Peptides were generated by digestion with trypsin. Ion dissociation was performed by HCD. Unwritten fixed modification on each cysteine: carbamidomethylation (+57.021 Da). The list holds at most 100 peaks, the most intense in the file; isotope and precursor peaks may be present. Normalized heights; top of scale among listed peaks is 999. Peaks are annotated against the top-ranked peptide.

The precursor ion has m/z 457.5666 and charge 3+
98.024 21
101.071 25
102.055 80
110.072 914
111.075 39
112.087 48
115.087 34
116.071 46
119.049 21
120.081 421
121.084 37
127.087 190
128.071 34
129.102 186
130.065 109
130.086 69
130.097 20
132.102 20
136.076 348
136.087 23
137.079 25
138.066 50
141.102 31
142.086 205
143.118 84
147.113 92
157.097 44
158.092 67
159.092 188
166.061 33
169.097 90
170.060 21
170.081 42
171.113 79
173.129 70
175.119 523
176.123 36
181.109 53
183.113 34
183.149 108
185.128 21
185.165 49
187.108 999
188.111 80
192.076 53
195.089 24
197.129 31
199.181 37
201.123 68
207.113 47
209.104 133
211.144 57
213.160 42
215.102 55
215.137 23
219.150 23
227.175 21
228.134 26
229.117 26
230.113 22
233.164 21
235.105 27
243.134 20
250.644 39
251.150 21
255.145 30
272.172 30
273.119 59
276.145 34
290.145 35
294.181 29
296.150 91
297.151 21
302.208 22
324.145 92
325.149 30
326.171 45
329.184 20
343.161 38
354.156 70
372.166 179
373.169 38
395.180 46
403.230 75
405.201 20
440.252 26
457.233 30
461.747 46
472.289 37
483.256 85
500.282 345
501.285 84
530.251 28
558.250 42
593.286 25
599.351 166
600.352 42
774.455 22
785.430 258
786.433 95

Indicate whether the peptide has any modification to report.
No reportable modification.

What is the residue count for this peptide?
Its length is 11 residues.

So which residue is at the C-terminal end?
Arginine, symbol R.

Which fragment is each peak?
* 175.119 = y(1)
* 290.145 = y(2)
* 403.230 = y(3)
* 500.282 = y(4)
* 250.644 = y(4)^2+
* 599.351 = y(5)
* 785.430 = y(6)
* 461.747 = y(7)^2+
* 215.102 = b(2)
* 158.092 = y(1)-17
* 273.119 = y(2)-17
* 483.256 = y(4)-17
* 187.108 = a(2)
* 181.109 = AH-28 internal
* 183.149 = PL-28 internal
* 197.129 = VP internal
* 201.123 = LD-28 internal
* 209.104 = AH internal
* 211.144 = PL internal
* 229.117 = LD internal
* 296.150 = HW-28 internal
* 324.145 = HW internal
* 326.171 = PLD internal
* 372.166 = YAH internal
* 395.180 = AHW internal
* 110.072 = imm H
* 112.087 = imm R-17
* 136.076 = imm Y
* 159.092 = imm W
* 111.075 = imm H isotope
* 137.079 = imm Y isotope
* 176.123 = y(1) isotope
* 188.111 = a(2) isotope
* 297.151 = HW-28 internal isotope
* 325.149 = HW internal isotope
* 373.169 = YAH internal isotope
* 501.285 = y(4) isotope
* 600.352 = y(5) isotope
* 786.433 = y(6) isotope

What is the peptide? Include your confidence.
DVYAHWVPLDR
Certainty: 0.99

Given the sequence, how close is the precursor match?
The mass error is +0.1 ppm, as the calculated m/z is 457.5666.

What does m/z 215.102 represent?
The annotation at m/z 215.102 is b(2), which stands for the first 2 residues (DV), charge 1+.